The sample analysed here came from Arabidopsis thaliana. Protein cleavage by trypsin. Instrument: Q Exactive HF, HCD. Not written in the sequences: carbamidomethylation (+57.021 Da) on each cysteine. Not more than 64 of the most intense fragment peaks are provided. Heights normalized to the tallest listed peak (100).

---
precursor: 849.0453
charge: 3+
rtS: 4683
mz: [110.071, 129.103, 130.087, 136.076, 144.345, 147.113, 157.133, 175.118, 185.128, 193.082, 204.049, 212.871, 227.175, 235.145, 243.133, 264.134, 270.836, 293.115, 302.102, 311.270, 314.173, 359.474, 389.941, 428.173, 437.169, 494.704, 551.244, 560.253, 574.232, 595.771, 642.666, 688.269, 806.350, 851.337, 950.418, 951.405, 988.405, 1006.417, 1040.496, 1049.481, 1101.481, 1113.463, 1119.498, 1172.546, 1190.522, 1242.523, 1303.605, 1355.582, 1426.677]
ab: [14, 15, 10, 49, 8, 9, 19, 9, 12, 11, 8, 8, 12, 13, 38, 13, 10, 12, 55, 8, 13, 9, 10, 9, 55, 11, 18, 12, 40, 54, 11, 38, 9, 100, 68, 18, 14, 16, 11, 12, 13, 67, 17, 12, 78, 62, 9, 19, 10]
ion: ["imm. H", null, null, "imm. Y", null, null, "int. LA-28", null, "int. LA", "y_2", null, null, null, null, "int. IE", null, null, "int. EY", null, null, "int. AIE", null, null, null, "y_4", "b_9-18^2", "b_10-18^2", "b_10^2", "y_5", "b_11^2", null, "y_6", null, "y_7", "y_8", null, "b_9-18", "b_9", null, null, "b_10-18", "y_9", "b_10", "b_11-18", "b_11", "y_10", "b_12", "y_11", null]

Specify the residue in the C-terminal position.
S, that is, serine.

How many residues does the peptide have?
Number of residues: 22.

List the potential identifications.
EADKIDSCSLAIEYVYNHPM(ox)SS (confidence 0.99)

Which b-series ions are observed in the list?
b9, b10, b11 and b12.